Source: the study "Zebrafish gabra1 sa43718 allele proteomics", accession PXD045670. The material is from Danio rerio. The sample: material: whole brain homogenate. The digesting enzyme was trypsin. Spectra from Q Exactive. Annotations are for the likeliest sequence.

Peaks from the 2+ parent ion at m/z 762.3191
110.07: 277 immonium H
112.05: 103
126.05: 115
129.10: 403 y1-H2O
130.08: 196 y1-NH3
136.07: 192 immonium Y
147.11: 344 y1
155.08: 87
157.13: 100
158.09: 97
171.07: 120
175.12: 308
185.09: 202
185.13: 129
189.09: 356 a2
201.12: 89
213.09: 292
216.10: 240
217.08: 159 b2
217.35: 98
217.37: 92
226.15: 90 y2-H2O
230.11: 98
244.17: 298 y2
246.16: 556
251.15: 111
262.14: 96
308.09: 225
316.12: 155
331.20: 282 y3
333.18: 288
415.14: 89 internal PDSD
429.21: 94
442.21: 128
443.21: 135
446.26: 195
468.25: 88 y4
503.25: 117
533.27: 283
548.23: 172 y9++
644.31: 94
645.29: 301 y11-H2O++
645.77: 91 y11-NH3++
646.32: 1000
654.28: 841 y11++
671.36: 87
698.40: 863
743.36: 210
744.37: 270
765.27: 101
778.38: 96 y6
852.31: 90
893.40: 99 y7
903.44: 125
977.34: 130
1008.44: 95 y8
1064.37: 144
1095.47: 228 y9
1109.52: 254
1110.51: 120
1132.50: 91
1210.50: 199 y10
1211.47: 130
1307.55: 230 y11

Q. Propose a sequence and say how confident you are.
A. SEPDSDDFYHSPK
Probability: 0.99
Close rivals: nothing close

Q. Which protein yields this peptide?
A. DNA topoisomerase I (top1a, Q1ED17), residues 113 to 125.

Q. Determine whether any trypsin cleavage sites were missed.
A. No missed sites.

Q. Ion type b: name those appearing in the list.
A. b2.